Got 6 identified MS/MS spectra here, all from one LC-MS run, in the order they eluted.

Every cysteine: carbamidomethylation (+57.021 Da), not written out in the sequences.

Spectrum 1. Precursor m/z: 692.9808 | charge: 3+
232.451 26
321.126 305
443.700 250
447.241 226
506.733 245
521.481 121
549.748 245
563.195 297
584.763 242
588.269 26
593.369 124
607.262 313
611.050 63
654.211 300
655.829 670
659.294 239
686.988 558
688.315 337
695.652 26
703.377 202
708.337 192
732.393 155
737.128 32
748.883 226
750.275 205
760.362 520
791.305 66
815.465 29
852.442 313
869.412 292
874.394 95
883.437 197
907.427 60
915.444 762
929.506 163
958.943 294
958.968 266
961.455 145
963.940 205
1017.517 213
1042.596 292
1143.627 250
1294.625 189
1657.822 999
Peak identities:
- y15, 1657.822
- y17^2+, 915.444
- y12^2+, 655.829
- parent-H2O^3+, 686.988
- y7, 760.362
- b6, 654.211
- y18^2+, 958.968
- y10^2+, 549.748
- b12^2+, 659.294
- b9-H2O, 961.455
- y8, 874.394
Putative peptide: CSGDYAIVISHNPDNGTTR (confidence 90%)
Calculated mass: 2075.9331 Da

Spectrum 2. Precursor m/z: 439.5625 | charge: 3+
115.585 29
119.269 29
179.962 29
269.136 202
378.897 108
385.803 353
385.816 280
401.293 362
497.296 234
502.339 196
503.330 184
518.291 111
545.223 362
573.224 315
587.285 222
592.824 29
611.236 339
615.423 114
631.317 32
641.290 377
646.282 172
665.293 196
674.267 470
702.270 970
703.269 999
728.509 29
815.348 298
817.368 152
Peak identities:
- b6, 702.270
- y3, 401.293
- b5, 573.224
- b7, 815.348
- y4, 502.339
- y5, 615.423
- y10-NH3^2+, 592.824
Putative peptide: DGRDEEITILR (confidence 90%)
Calculated mass: 1315.6732 Da

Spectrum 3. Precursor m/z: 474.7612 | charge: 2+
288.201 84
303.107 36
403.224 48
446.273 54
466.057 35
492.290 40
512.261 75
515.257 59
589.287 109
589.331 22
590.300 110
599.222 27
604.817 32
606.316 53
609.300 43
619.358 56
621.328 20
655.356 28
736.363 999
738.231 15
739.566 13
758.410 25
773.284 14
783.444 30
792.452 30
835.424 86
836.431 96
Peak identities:
- y6, 736.363
- y5, 589.287
- y7, 835.424
- y2, 288.201
- y3, 403.224
Putative peptide: LVFGEDIR (confidence 99%)
Calculated mass: 947.5076 Da

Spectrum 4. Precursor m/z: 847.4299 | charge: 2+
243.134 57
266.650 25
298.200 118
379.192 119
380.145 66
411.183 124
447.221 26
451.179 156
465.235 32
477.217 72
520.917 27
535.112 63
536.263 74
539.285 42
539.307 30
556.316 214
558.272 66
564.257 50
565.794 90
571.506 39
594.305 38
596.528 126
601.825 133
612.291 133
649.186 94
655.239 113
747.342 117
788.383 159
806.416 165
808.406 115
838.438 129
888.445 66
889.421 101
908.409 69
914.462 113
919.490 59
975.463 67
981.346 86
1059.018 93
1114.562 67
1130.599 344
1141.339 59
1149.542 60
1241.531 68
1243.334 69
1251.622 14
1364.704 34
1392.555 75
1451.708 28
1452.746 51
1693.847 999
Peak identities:
- parent, 1693.847
- y11, 1130.599
- y6, 556.316
- y8, 806.416
- int(ESYA), 451.179
- parent-H2O^2+, 838.438
- y11^2+, 565.794
- b9, 975.463
- int(ESY), 380.145
- b8, 888.445
- y9, 919.490
- b2, 243.134
- b5, 564.257
- y6-NH3, 539.285
- y13, 1364.704
- y14, 1451.708
Putative peptide: IESYAPNLSYAPVGGR (confidence 90%)
Calculated mass: 1692.8471 Da

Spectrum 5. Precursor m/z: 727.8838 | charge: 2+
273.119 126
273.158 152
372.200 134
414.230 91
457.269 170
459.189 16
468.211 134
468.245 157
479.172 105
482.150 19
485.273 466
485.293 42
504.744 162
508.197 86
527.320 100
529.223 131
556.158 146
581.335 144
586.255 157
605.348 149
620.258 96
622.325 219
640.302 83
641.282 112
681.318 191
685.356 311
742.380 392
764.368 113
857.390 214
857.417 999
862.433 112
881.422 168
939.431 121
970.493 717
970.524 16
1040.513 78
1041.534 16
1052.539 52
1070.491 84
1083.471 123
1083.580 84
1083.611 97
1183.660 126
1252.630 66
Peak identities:
- y8, 857.417
- y9, 970.493
- b5, 485.273
- y7, 742.380
- y6, 685.356
- b5-NH3, 468.245
- b6-NH3, 581.335
- b3, 273.119
- y10, 1083.580
Putative peptide: ASNVLLDGPDLNAR (confidence 90%)
Calculated mass: 1453.7525 Da

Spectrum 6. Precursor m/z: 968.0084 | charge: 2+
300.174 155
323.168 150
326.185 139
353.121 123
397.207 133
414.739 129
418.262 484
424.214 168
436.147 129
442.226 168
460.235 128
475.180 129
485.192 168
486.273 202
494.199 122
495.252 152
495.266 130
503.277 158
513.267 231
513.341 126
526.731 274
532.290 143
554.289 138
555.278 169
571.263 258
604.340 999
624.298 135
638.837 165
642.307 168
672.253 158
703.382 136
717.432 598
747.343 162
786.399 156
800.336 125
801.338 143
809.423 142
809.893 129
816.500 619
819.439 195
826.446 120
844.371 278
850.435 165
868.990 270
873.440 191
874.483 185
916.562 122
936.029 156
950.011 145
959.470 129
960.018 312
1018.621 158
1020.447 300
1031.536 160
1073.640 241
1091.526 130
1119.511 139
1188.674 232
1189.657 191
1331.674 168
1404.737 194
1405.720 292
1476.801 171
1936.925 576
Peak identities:
- y5, 604.340
- y7, 816.500
- y6, 717.432
- y4, 418.262
- b11, 1020.447
- b9-H2O, 844.371
- y10, 1073.640
- y11, 1188.674
- b6-H2O, 513.267
- y13, 1404.737
- b5-H2O, 442.226
- b14, 1331.674
- b8, 747.343
- b12, 1119.511
- a12, 1091.526
- b5, 460.235
Putative peptide: STIASASEDGTVVIWTVAK (confidence 99%)
Calculated mass: 1933.9997 Da

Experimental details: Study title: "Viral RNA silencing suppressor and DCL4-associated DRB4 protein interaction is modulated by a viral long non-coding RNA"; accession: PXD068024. This one is from Nicotiana benthamiana. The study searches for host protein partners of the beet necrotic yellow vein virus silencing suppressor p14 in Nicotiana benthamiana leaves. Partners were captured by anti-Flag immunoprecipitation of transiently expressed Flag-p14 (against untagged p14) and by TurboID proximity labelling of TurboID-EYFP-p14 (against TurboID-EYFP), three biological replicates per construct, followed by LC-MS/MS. Agroinfiltrated leaves; biotin 200 µM for 6 h; RIPA lysis, desalting, streptavidin bead enrichment, on-bead trypsin digestion; nanoElute 2 with timsTOF Pro 2, DDA. Anti-Flag immunoprecipitation runs on Q Exactive Plus. The sample: material: leaf; treatment: TurboID-EYFP-p14 (bait); extract: streptavidin enrichment of biotinylated proteins; dose: 200 µM biotin; time: 40 h post-infiltration plus 6 h biotin; method: timsTOF Pro 2, DDA. Cleavage enzyme: trypsin.